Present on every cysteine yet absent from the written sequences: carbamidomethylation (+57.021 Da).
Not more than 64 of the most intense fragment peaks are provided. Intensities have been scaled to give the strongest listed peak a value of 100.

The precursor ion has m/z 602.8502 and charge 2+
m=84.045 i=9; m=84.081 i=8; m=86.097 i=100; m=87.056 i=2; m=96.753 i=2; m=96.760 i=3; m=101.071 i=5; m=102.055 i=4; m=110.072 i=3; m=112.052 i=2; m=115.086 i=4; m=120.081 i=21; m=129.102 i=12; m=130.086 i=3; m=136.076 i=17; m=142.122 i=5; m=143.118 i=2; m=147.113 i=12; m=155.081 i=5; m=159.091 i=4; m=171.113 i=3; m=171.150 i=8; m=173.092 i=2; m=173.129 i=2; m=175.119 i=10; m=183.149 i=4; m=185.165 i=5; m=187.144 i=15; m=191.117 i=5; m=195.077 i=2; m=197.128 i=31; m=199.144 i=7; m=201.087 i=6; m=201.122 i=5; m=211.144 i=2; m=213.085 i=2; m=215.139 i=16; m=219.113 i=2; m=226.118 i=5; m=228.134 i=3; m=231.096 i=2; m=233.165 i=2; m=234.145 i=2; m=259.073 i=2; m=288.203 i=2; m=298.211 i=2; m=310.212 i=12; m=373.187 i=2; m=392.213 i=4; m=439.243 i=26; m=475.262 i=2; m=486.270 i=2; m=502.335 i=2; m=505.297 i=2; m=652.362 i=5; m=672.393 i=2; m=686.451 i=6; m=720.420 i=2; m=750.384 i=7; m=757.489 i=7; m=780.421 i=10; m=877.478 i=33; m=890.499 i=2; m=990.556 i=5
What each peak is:
147.113 y1 +K
392.213 y4 +GST
505.297 y5 +I
652.362 y6 +F
780.421 y8 +GA
877.478 y9 +P
439.243 y9^2+
990.556 y10 +L
215.139 b2 +IT
129.102 y1-18
130.086 y1-17
197.128 b2-18
310.212 b3-18
187.144 a2
143.118 internal IG-28
155.081 internal PG
171.113 internal IG
183.149 internal LP-28
191.117 internal AF-28
211.144 internal LP
219.113 internal AF
226.118 internal PGA
373.187 internal PGAF
486.270 internal PGAFI
84.081 Imm-K-17
86.097 Imm-L/I
120.081 Imm-F
Proposed sequence: ITLPGAFIGSTK
Assignment confidence: 0.99
Elemental formula: C56H93N13O16
Mass error: -0.4 ppm
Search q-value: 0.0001
Precursor neutral mass: 1203.686 Da
Stretches of unproven order: I1-T2, G5-A6, G9-T11

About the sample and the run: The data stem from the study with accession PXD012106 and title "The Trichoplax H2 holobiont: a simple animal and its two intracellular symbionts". Derived from Trichoplax sp. H2. Digestion protease: trypsin. Recorded with HCD fragmentation (instrument: Q Exactive).